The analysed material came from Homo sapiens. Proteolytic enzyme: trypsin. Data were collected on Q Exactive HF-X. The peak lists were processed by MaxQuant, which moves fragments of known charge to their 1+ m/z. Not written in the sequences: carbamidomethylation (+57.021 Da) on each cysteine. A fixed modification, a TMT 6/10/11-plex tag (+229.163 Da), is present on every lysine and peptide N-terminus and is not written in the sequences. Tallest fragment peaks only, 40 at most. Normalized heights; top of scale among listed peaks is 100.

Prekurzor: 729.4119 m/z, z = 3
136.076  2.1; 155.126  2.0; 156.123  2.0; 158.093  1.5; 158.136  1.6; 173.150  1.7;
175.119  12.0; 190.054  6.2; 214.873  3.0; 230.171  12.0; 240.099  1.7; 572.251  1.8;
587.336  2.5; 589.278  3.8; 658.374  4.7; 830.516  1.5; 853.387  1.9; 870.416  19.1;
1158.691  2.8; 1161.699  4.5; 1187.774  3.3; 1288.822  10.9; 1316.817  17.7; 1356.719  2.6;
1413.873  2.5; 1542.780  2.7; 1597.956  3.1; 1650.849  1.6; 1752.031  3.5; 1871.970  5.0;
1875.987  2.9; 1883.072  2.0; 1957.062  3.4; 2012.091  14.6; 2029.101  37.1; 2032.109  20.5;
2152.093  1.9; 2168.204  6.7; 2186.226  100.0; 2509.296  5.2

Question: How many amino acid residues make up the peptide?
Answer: Residue count: 14.

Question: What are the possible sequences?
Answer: GKGEKEPPSPGMER
Conf.: 99%

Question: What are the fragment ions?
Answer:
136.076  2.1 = ?; 155.126  2.0 = ?; 156.123  2.0 = ?; 158.093  1.5 = y1-17; 158.136  1.6 = ?; 173.150  1.7 = ?;
175.119  12.0 = y1; 190.054  6.2 = ?; 214.873  3.0 = ?; 230.171  12.0 = tag ion; 240.099  1.7 = ?; 572.251  1.8 = y5-17;
587.336  2.5 = ?; 589.278  3.8 = y5; 658.374  4.7 = ?; 830.516  1.5 = b4; 853.387  1.9 = y8-17; 870.416  19.1 = y8;
1158.691  2.8 = ?; 1161.699  4.5 = ?; 1187.774  3.3 = b5; 1288.822  10.9 = a6; 1316.817  17.7 = b6; 1356.719  2.6 = y10;
1413.873  2.5 = b7; 1542.780  2.7 = y12; 1597.956  3.1 = b9; 1650.849  1.6 = ?; 1752.031  3.5 = b11; 1871.970  5.0 = ?;
1875.987  2.9 = ?; 1883.072  2.0 = b12; 1957.062  3.4 = ?; 2012.091  14.6 = ?; 2029.101  37.1 = ?; 2032.109  20.5 = ?;
2152.093  1.9 = ?; 2168.204  6.7 = ?; 2186.226  100.0 = prec; 2509.296  5.2 = ?

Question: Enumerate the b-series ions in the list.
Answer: b4, b5, b6, b7, b9, b11 and b12.

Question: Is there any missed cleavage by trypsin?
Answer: 2: after K2 and K5.